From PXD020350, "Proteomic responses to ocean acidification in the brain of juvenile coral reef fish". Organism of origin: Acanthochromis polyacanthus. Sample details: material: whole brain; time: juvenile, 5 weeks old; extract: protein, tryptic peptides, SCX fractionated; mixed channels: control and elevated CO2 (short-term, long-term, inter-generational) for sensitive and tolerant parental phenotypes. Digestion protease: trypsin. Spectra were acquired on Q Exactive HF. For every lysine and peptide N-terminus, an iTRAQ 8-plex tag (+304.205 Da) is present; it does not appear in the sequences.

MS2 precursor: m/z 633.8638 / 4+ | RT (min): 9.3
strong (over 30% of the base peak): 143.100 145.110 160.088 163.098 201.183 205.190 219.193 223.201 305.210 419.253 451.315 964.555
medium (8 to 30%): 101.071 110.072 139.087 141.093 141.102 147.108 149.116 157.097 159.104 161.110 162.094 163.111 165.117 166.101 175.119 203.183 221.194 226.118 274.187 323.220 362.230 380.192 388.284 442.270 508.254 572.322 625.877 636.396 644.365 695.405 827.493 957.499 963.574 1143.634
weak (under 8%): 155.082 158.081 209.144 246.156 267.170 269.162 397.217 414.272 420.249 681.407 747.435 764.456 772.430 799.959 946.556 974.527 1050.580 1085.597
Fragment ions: [(451.315, "y1 +K"), (636.396, "y3 +GQ"), (764.456, "y4 +Q"), (1143.634, "y8"), (572.322, "y8^2"), (362.230, "b1 +G"), (419.253, "b2 +G"), (644.365, "b4 +PQ"), (772.430, "b5 +Q"), (957.499, "b7 +GQ"), (695.405, "b8^2 +K"), (747.435, "y4-NH3"), (101.071, "Q immonium"), (305.210, "tag ion")]
Proposed sequence: GGPQQGQKPGPQQGQK 99%
Mods: only the fixed ones
Chemical formula: C88[13C]21H182N33[15N]3O32
Theoretical neutral mass: 2531.4336 Da
Intensity explained: 21%
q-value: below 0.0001
Species: Acanthochromis polyacanthus
Stretches of unproven order: P3-Q4, G6-Q7, P9-Q12, G14-Q15